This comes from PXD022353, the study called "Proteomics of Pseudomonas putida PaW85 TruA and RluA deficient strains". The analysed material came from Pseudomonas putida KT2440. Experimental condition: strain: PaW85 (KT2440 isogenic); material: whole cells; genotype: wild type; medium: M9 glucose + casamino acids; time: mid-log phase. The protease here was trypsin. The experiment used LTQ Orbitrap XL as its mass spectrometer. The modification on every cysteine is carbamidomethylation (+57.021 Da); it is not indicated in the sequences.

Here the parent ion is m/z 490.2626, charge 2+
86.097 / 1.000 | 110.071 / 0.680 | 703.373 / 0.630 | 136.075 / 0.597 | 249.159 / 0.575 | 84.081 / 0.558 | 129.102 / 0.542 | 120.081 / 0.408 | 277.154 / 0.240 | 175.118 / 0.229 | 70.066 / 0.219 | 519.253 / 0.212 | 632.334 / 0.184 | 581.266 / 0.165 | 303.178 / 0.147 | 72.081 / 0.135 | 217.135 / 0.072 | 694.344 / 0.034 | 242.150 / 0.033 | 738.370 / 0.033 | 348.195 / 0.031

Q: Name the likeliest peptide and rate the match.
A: LYAITDAGR, confident, 99%

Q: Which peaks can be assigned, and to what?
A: 175.118 (y1+); 303.178 (y3+); 519.253 (y5+); 632.334 (y6+); 703.373 (y7+); 277.154 (b2+); 348.195 (b3+); 249.159 (a2+); 86.097 (imm. L/I); 136.075 (imm. Y)

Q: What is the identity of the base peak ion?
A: The m/z 86.097 peak is imm. L/I, meaning the immonium ion of leucine or isoleucine.